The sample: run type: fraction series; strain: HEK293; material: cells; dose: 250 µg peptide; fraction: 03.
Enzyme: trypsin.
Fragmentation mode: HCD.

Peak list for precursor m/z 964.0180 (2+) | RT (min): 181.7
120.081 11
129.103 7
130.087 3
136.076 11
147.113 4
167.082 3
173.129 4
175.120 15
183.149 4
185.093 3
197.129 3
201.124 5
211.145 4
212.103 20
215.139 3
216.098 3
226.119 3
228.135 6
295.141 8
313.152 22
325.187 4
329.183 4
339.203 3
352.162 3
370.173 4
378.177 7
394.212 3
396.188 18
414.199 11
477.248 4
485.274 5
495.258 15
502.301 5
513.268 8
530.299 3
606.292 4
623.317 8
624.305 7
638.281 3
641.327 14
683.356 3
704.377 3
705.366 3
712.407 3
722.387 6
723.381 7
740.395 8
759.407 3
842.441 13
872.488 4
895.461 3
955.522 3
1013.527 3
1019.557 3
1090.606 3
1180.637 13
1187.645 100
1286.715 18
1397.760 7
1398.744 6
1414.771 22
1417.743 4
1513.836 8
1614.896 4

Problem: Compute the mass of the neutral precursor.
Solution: 1926.021 Da, found by subtracting 1.00728 from the m/z and multiplying the difference by 2.

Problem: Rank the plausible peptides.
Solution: PNTTVQVPAFLQELVDR (firm, 99%)

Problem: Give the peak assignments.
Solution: 120.08 (imm F); 173.13 (int(TV-CO)); 175.12 (y1); 197.13 (int(VP)); 201.12 (int(TV)); 212.10 (b2); 216.10 (int(NT)); 228.14 (int(VQ)); 295.14 (b3-H2O); 313.15 (b3); 325.19 (int(QVP)); 329.18 (int(TVQ)); 396.19 (b4-H2O); 414.20 (b4); 485.27 (y4-NH3); 495.26 (b5-H2O); 502.30 (y4); 513.27 (b5); 623.32 (b6-H2O); 624.31 (b6-NH3); 641.33 (b6); 722.39 (b7-H2O); 740.40 (b7); 759.41 (y6); 872.49 (y7); 1019.56 (y8); 1187.65 (y10); 1286.72 (y11); 1414.77 (y12); 1513.84 (y13); 1614.90 (y14)

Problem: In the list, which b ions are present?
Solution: b2, b3, b4, b5, b6 and b7.

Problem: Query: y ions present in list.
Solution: y1, y4, y6, y7, y8, y10, y11, y12, y13 and y14.

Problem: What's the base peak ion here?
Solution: What appears at m/z 1187.645 is y10, namely the last 10 residues (PAFLQELVDR), charge 1+.

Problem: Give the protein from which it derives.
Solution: Ubiquitin carboxyl-terminal hydrolase 48 (USP48, Q86UV5), residues 426 to 442.